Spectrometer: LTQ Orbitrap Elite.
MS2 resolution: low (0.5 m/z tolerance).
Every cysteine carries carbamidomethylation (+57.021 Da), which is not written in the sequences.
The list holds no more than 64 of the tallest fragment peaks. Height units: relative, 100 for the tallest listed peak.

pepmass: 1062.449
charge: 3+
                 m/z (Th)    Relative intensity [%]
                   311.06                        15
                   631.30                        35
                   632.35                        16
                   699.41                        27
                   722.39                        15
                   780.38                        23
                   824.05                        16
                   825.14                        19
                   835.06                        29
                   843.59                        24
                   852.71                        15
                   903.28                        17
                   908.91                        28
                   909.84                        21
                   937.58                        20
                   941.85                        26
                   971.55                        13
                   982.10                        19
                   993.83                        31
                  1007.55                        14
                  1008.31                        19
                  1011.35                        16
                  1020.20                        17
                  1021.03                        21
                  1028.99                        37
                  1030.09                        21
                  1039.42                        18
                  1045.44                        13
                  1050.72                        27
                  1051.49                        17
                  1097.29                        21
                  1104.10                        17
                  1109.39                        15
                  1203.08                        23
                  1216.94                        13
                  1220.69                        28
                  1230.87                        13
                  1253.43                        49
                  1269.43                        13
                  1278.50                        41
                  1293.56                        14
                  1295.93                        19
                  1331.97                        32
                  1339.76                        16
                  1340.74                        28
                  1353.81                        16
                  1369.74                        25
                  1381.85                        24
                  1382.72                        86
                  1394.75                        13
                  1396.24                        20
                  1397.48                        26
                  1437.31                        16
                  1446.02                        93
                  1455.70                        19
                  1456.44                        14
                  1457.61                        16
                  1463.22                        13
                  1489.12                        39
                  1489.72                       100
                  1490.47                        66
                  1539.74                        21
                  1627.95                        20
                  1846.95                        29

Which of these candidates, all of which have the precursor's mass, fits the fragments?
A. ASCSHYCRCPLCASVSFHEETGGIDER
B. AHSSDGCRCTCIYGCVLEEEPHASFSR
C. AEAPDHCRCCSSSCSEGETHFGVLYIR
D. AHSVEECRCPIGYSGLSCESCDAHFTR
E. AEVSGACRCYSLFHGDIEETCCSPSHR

Option: D; peptide: AHSVEECRCPIGYSGLSCESCDAHFTR. Looking at matched b and y ions, we get 0 for A, 3 for B, 6 for C, 21 for D and 4 for E.

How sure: confident, 99%
Peak assignments: y5 (631.30); y5 13C (632.35); b13++ (780.38); b14++ (824.05); b15-H2O++ (843.59); b15++ or b22+++ (852.71); b16++ (908.91); y8 (993.83); y18-H2O++ (1020.20); y18++ (1028.99); b19++ (1097.29); y19++ (1109.39); b21++ (1220.69); b22-H2O++ (1269.43); b22++ (1278.50); y22++ (1331.97); b11 (1339.76); y11 (1369.74); y23++ (1396.24); y24++ (1446.02); b25++ (1455.70); y25++ (1489.12); y13 (1539.74); y16 (1846.95)